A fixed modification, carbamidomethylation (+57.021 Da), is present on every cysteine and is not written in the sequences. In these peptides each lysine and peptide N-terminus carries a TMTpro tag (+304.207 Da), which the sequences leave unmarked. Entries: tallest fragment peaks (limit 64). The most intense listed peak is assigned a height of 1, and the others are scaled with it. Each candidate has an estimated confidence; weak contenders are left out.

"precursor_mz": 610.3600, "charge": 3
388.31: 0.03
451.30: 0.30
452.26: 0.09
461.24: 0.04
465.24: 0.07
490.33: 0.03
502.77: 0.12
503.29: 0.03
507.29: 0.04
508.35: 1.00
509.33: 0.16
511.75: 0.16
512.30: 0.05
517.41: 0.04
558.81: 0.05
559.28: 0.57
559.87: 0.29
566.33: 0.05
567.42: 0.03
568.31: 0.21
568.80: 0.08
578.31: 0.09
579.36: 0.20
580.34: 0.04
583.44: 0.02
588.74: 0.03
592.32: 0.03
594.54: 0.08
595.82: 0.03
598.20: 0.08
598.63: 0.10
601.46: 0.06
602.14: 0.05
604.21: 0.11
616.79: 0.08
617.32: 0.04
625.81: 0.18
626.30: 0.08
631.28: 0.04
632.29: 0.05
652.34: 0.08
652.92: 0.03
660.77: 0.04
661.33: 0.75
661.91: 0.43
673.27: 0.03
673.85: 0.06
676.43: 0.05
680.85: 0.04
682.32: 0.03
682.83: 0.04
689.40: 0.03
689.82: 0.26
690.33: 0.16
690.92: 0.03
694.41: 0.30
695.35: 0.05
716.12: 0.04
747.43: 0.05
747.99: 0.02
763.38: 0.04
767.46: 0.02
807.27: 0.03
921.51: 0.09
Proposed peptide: VIVM[Oxidation]SATLDAGK
Est. probability: 99%
Not ruled out: none found
Monoisotopic mass: 1828.0625 Da | Share of listed intensity explained: 61% | Bond coverage: 8 of 11 | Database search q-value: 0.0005 | Protein match: ATP-dependent RNA helicase DHX15 (DHX15, O43143) | Taxon: Homo sapiens | Order taken from the database: V1-I2, V3-M4, S5-A6
Fragment matches: y2 at 508.35; b10 2+ at 661.33; b8-H2O 2+ at 559.28; y4 at 694.41; y1 at 451.30; b11 2+ at 689.82; b8 2+ at 568.31; y3 at 579.36; b9 2+ at 625.81; b7 2+ at 511.75; y2 M+1 at 509.33; b7-H2O 2+ at 502.77; y1 M+1 at 452.26; b6 at 921.51; y4 M+1 at 695.35; y4-H2O at 676.43; y3 M+1 at 580.34; b2 at 517.41; b4 at 763.38

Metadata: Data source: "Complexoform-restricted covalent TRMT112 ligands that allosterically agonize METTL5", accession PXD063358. The sample was taken from Homo sapiens. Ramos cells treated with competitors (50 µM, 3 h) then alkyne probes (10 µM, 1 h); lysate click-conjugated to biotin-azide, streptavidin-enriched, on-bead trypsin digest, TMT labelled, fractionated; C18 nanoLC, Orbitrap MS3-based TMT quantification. Experimental condition: strain: Ramos; material: cells; extract: streptavidin enrichment of probe-labelled proteins (protein-directed ABPP); method: TMT multiplex, MS3, Orbitrap; multiplexed conditions: DMSO or competitors FWG-1A, FWG-1B, FWG-2A, FWG-2B (50 µM, 3 h) followed by alkyne probes FWG-3A, FWG-3B, FWG-4A, FWG-4B (10 µM, 1 h); fraction: 08. The protein sample was treated with trypsin for digestion. Fragmentation used: CID. MS2 resolution: low (0.5 m/z tolerance).